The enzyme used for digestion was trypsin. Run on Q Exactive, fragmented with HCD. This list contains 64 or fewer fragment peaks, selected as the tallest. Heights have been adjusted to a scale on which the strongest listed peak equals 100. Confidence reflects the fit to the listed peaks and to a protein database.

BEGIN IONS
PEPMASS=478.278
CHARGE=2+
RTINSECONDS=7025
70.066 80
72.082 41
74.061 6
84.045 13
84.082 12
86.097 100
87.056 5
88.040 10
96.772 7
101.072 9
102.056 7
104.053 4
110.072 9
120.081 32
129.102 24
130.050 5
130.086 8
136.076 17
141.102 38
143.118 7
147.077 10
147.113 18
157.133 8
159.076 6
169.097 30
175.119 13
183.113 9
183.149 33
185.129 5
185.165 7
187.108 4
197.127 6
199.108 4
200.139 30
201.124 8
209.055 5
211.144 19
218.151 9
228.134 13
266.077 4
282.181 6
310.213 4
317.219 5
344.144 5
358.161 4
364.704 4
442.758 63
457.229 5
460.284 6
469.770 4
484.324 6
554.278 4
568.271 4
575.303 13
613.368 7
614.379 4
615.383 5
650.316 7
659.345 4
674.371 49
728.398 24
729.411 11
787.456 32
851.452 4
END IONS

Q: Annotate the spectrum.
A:
70.07: immonium P
72.08: immonium V
84.05: immonium E-H2O
84.08: immonium K-NH3
86.10: immonium L/I
88.04: immonium D
102.06: immonium E
129.10: y1-H2O
130.09: y1-NH3
141.10: a2
147.11: y1
157.13: internal IA-CO
169.10: b2
183.15: internal PI-CO
185.13: internal IA
200.14: y2-H2O
201.12: y2-NH3
211.14: internal PI
218.15: y2
282.18: b3
310.21: internal PIV
344.14: internal VDE
358.16: internal DEI
442.76: y8^2
457.23: internal IVDE
554.28: internal PIVDE
575.30: y5
674.37: y6
787.46: y7

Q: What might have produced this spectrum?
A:
  APIVDEIAK - 99%